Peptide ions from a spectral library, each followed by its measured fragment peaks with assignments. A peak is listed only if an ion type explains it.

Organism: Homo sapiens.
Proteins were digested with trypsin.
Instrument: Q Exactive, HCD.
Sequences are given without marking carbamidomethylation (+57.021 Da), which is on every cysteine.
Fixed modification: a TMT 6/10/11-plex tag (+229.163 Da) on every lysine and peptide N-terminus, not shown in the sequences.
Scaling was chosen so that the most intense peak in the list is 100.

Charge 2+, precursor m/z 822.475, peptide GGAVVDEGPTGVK
1) [230.1710,100] [whole tag]
2) [287.1937,12] [b1]
3) [376.2774,63] [y1]
4) [387.2584,15] [a3]
5) [415.2501,50] [b3]
6) [475.3480,12] [y2]
7) [486.3257,15] [a4]
8) [514.3196,65] [b4]
9) [532.3681,26] [y3]
10) [613.3849,34] [b5]
11) [728.4135,65] [b6]
12) [730.4703,15] [y5]
13) [787.4897,60] [y6]
14) [813.4725,28] [p-H2O++]
15) [857.4594,37] [b7]
16) [898.5248,12] [y7-H2O]
17) [914.4852,16] [b8]
18) [916.5332,43] [y7]
19) [1031.5670,33] [y8]
20) [1130.6176,11] [y9]
21) [1268.6606,10] [b12]
Confidence: 99%

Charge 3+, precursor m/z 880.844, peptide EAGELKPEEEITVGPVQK
1) [230.1707,100] [whole tag]
2) [331.2188,17] [a1]
3) [359.2138,18] [b1]
4) [376.2764,63] [y1]
5) [459.2749,24] [a3]
6) [504.3346,24] [y2]
7) [543.8351,24] [b6++]
8) [616.3160,14] [b4]
9) [656.8820,11] [b8++]
10) [700.4556,25] [y4]
11) [757.4786,61] [y5]
12) [785.9257,35] [b10++]
13) [842.4662,18] [b11++]
14) [856.5485,15] [y6]
15) [883.9888,12] [b12-H2O++]
16) [892.9905,21] [b12++]
17) [942.5165,10] [b13++]
18) [957.5947,16] [y7]
19) [971.0331,13] [b14++]
20) [1086.6615,9] [b6]
21) [1554.8658,9] [y12]
Confidence: 99%

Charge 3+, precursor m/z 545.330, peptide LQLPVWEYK
1) [101.0714,4] [imm. Q]
2) [102.0551,4] [imm. E]
3) [136.0758,16] [imm. Y]
4) [159.0920,97] [imm. W]
5) [169.1340,12] [internal-PV-CO]
6) [183.1492,9] [internal-LP-CO]
7) [197.1281,3] [internal-PV]
8) [211.1447,7] [internal-LP]
9) [230.1706,62] [whole tag]
10) [288.1341,3] [internal-WE-CO]
11) [315.2587,14] [a1]
12) [316.1321,3] [internal-WE]
13) [343.2550,32] [b1]
14) [376.2766,80] [y1]
15) [443.3161,4] [a2]
16) [471.3135,84] [b2]
17) [539.3399,73] [y2]
18) [556.4030,21] [a3]
19) [584.3977,100] [b3]
20) [650.3743,8] [y3-H2O]
21) [668.3817,35] [y3]
22) [681.4533,17] [b4]
23) [752.5204,18] [a5]
24) [780.5192,39] [b5]
25) [854.4658,19] [y4]
Confidence: 99%

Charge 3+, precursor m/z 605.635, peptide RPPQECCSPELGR
1) [112.0870,18] [imm. R-NH3]
2) [133.0433,30] [imm. C(cam)]
3) [158.0925,27] [y1-NH3]
4) [175.1196,54] [y1]
5) [230.1708,100] [whole tag]
6) [233.6535,8] [b2-NH3++]
7) [345.2256,43] [y3]
8) [386.2736,11] [b1]
9) [571.3231,41] [y5]
10) [579.2737,7] [b7++]
11) [599.9607,13] [p-NH3+++]
12) [622.7905,35] [b8++]
13) [658.3515,31] [y6]
14) [715.3195,11] [y12++]
15) [735.8372,67] [b10++]
16) [818.3900,11] [y7]
17) [820.4554,7] [b5-NH3]
18) [978.4170,24] [y8]
19) [1107.4562,11] [y9]
20) [1429.6021,9] [y12]
Confidence: 99%